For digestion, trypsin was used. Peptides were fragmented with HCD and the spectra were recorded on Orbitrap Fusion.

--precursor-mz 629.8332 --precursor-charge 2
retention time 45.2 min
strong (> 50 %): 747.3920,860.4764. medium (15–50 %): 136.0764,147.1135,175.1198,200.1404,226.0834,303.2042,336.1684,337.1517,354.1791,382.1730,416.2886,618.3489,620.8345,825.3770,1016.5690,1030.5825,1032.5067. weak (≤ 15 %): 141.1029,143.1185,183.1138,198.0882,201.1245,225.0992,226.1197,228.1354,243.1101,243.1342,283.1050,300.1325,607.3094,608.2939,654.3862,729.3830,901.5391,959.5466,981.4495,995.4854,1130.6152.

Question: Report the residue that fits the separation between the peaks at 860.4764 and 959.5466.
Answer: The spacing of 99.0702 matches valine (V), whose residue mass is 99.0684.

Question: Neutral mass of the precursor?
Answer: In daltons, 1257.652, from (m/z − 1.00728) × 2.

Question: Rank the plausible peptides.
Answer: QNGVLESDIGVK, almost certain

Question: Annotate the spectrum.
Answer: 147.1135 is y(1), 225.0992 is b(2)-H2O, 226.0834 is b(2)-NH3, 243.1101 is b(2), 243.1342 is internal-LE, 283.1050 is b(3)-NH3, 300.1325 is b(3), 303.2042 is y(3), 382.1730 is b(4)-NH3, 416.2886 is y(4), 618.3489 is y(6), 620.8345 is parent-H2O 2+, 729.3830 is y(7)-H2O, 747.3920 is y(7), 825.3770 is b(8)-H2O, 860.4764 is y(8), 959.5466 is y(9), 995.4854 is b(10)-H2O, 1016.5690 is y(10), 1130.6152 is y(11)

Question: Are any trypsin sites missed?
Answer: There are none.

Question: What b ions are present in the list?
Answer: b2 and b3.